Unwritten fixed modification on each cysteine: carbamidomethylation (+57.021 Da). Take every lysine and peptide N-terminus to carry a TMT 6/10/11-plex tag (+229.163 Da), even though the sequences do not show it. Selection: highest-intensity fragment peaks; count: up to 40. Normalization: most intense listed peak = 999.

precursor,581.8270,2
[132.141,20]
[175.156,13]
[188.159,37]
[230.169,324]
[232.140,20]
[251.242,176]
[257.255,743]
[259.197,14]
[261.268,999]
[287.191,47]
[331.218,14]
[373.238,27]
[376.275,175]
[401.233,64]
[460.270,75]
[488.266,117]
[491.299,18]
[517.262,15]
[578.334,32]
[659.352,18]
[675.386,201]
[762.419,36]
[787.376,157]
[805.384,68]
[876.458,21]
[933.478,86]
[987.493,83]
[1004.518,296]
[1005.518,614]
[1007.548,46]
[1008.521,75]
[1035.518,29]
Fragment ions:
- y1 +K, 376.28
- y2 +D, 491.30
- y3 +S, 578.33
- y4 +P, 675.39
- y5 +S, 762.42
- y6 +N, 876.46
- b1 +G, 287.19
- b2 +N, 401.23
- b3 +S, 488.27
- b6 +PSD, 787.38
- a1, 259.20
- a2, 373.24
- a3, 460.27
- intact tag, 230.17
Suggested sequence: GNSPSDK (confidence 99%)
Elemental formula: C43[13C]8H85N11[15N]2O17
Calculated monoisotopic mass: 1161.6395 Da
Share of listed intensity explained: 28%
Backbone bonds with an ion: 6 of 6
Protein match: Uncharacterized protein (MGAL_10B088700, A0A8B6G5H2)

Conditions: Sampled organism(s): Mytilus galloprovincialis. The sample: run type: fraction series; material: gills; mixed conditions: control, solvent control (acetone) and TDCPP 10 µg/L at 7 and 28 days; extract: high pH reversed-phase peptide fraction; fraction: fraction 3. Protein cleavage by trypsin. Analysis was carried out on LTQ Orbitrap Elite.